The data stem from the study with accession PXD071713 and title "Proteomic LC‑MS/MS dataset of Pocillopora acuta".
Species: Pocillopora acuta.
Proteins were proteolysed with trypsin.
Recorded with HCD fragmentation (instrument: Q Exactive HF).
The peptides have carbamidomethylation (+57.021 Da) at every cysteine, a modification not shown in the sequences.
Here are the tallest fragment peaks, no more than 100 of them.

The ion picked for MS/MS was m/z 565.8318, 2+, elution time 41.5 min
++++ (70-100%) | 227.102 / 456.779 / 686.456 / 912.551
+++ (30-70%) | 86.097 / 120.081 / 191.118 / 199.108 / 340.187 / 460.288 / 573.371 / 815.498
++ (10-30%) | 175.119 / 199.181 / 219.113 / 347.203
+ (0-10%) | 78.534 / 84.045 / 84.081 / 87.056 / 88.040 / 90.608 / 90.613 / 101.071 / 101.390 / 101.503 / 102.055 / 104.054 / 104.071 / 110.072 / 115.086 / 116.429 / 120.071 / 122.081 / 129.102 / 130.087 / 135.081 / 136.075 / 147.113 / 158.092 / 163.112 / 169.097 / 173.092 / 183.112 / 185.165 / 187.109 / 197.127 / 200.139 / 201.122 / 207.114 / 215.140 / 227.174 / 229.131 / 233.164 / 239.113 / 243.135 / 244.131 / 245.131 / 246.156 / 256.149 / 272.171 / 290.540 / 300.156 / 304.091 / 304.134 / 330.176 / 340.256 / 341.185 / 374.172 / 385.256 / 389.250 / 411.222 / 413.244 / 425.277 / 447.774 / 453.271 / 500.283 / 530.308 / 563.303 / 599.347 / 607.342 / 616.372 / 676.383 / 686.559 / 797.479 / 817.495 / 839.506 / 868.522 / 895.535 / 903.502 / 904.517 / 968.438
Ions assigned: 686.456 (y6+); 912.551 (y8+); 456.779 (y8++); 227.102 (PE internal); 191.118 (a2+); 815.498 (y7+); 120.081 (Imm-F); 573.371 (y5+); 460.288 (y4+); 199.108 (PE-CO internal); 86.097 (Imm-L/I); 340.187 (PEL internal); 347.203 (y3+); 219.113 (b2+); 175.119 (y1+); 199.181 (LL-CO internal); 453.271 (PELL internal); 447.774 (y8-H2O++); 227.174 (LL internal); 246.156 (y2+); 530.308 (y9++); 84.045 (Imm-E-H2O); 330.176 (y3-NH3+); 215.140 (LT internal); 173.092 (TA internal); 102.055 (Imm-E); 158.092 (y1-NH3+); 374.172 (FPE internal); 229.131 (y2-NH3+); 245.131 (FP internal); 243.135 (EL internal); 197.127 (LT-H2O internal)
Sequence: AFPELLLTAR (confident, 99%)
Mass error: -0.4 ppm
Explained intensity: 86%
Measured neutral mass: 1129.649 Da